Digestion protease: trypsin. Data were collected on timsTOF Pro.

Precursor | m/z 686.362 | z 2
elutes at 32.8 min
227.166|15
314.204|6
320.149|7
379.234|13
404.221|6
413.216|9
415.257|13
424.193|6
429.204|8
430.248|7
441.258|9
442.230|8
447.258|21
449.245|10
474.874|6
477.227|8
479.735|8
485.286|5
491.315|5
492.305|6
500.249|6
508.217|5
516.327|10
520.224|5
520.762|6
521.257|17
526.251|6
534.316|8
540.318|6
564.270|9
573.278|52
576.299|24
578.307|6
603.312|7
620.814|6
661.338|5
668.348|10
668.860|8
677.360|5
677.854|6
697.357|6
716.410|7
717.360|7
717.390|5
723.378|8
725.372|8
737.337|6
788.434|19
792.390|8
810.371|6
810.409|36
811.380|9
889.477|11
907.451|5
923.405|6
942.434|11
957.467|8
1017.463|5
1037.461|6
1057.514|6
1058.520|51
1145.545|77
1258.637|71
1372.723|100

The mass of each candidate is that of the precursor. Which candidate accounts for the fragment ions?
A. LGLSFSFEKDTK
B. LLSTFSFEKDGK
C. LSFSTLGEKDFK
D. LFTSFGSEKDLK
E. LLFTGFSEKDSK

The answer is B, LLSTFSFEKDGK.

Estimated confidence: firm
Fragment annotation: {"1145.545": "y10", "1258.637": "y11", "573.278": "y10^2", "1058.520": "y9", "810.409": "y7", "576.299": "y5", "447.258": "y4", "521.257": "y9-NH3^2", "415.257": "b4", "564.270": "y10-H2O^2", "723.378": "y6", "792.390": "y7-H2O", "957.467": "y8", "620.814": "y11-H2O^2", "520.762": "y9-H2O^2", "314.204": "b3", "677.854": "parent-NH3^2", "677.360": "parent-H2O^2", "907.451": "b8-H2O"}